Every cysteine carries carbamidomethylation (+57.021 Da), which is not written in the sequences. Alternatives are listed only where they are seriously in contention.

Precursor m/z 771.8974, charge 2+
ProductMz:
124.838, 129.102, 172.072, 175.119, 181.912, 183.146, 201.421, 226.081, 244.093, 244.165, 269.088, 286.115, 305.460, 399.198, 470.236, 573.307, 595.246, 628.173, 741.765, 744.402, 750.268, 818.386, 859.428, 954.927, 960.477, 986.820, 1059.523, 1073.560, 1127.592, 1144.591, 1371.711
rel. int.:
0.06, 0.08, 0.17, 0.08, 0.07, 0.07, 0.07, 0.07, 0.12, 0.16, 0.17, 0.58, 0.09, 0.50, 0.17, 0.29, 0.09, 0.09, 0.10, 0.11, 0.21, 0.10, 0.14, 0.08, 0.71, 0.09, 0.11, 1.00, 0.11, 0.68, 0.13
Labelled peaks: 175.119 (y1); 744.402 (y6); 859.428 (y7); 960.477 (y8); 1073.560 (y9); 1144.591 (y10); 172.072 (b1); 286.115 (b2); 399.198 (b3); 470.236 (b4); 269.088 (b2-NH3)
Ranked matches:
  [Carbamyl]-QNLALTDEQLAQR (confidence 0.90)
Modifications: carbamylation on the N-terminus
Theoretical neutral mass: 1541.7798 Da
Matched intensity: 66%
Protein: Small glutamine-rich tetratricopeptide repeat-containing protein alpha-like (LOC113499301, A0A7E5W4H2)
Position in protein: 181-193
Order not shown by the fragments: E8-Q12

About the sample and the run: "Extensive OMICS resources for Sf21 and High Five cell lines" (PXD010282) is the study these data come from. Species listed for the study: Spodoptera frugiperda and Trichoplusia ni. Conditions of this sample: strain: High Five; material: cells; extract: tryptic peptides, high pH reversed-phase prefractionated; method: MaxQuant Andromeda peak list, HCD FTMS. The digesting enzyme was trypsin. These are deconvoluted peaks, so an ion of higher charge, the precursor included, can appear at its 1+ m/z.